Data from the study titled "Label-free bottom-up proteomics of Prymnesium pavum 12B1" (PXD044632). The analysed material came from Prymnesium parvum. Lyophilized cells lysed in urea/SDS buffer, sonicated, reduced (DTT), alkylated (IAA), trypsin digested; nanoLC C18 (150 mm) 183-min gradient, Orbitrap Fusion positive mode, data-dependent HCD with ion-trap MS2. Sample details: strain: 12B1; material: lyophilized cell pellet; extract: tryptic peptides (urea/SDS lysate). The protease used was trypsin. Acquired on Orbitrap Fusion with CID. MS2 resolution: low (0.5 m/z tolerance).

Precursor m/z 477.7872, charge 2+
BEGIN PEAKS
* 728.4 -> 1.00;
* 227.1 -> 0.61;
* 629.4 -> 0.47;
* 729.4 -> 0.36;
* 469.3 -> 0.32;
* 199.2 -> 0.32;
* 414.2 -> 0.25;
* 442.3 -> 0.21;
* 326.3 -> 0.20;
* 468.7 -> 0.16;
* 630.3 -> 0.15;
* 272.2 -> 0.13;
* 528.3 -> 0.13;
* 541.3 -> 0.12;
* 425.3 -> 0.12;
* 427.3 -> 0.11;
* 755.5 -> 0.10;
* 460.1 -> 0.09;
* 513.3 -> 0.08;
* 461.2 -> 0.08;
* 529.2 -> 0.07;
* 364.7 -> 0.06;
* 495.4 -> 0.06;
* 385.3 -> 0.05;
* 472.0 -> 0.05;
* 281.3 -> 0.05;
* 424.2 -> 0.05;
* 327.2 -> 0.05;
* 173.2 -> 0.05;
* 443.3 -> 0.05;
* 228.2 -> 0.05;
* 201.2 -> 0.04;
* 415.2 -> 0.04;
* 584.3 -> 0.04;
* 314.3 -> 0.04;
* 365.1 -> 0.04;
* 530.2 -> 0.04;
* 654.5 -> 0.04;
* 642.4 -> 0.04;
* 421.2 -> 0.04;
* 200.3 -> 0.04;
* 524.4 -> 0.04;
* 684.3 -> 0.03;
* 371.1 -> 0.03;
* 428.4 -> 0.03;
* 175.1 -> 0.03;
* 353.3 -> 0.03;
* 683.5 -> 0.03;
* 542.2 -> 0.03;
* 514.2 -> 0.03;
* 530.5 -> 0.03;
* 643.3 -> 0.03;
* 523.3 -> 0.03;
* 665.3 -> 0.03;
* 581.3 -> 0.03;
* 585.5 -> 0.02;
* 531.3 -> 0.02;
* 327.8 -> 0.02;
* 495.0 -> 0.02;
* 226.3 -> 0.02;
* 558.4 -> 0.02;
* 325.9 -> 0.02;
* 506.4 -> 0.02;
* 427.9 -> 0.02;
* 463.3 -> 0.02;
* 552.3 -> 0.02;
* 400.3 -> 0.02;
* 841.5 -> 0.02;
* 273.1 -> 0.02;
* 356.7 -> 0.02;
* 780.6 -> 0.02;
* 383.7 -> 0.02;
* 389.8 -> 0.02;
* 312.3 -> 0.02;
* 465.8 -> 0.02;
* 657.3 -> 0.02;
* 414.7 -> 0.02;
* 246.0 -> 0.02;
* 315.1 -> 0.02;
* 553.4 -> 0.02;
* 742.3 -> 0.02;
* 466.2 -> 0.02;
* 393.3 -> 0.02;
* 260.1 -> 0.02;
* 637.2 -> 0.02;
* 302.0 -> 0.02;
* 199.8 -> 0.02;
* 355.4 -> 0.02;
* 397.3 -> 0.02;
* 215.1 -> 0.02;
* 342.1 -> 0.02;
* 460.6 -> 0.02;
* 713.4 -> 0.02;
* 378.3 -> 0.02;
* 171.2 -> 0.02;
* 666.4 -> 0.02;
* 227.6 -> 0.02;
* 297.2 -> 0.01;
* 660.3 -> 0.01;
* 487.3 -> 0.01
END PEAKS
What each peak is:
mz,ion
175.1,y1
414.2,y4
528.3,y5
629.4,y6
728.4,y7
227.1,b2
326.3,b3
427.3,b4
541.3,b5
523.3,b5-H2O
524.4,b5-NH3
199.2,a2
513.3,a5
468.7,precursor-H2O 2+
542.2,b5 isotope
630.3,y6 isotope
729.4,y7 isotope
Candidate: LLVTNPAAR (0.99)
Modified residues: none
Molecular formula: C42H75N13O12
Calculated monoisotopic mass: 953.5658 Da
Precursor error: -6.2 ppm
Matched intensity: 56%
Bond coverage: 5 of 8
Source protein: cGMP-dependent protein kinase (AB1Y20_009319, A0AB34K408)
Organism: Prymnesium parvum
Precursor neutral mass: 953.560 Da